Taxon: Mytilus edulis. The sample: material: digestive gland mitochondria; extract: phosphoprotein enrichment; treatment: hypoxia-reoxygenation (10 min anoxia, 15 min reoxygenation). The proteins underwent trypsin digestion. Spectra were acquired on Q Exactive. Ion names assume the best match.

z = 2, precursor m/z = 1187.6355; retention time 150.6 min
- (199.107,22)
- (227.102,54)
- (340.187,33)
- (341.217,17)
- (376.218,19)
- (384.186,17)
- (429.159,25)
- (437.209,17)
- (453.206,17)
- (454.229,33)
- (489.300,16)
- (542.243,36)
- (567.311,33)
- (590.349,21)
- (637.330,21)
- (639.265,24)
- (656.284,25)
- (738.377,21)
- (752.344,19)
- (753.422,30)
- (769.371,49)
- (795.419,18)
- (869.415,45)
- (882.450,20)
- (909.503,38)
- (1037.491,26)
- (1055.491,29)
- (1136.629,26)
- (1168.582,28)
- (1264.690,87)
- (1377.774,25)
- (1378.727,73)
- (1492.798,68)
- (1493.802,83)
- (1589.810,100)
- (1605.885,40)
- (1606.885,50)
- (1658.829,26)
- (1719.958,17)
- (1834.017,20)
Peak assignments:
m/z 376.218: y4+
m/z 489.300: y5+
m/z 590.349: y6+
m/z 753.422: y7+
m/z 909.503: y9+
m/z 1136.629: y11+
m/z 1264.690: y13+
m/z 1377.774: y14+
m/z 1492.798: y15+
m/z 1605.885: y16+
m/z 429.159: b4+
m/z 542.243: b5+
m/z 656.284: b6+
m/z 769.371: b7+
m/z 882.450: b8+
m/z 639.265: b6-NH3+
m/z 752.344: b7-NH3+
m/z 199.107: int PE-CO
m/z 227.102: int PE
m/z 340.187: int PEL
m/z 341.217: int LNL
m/z 454.229: int PELN
m/z 567.311: int PELNL
m/z 1493.802: y15+ 13C
m/z 1606.885: y16+ 13C
Best hit: SDPELNLIDIGANIGVYTLSAAK (confidence 0.90)
Mods: none | Chemical formula: C105H172N26O36 | Precursor mass error: +5.8 ppm | Matched intensity: 65% | Bond coverage: 13 of 22 | Precursor neutral mass: 2373.256 Da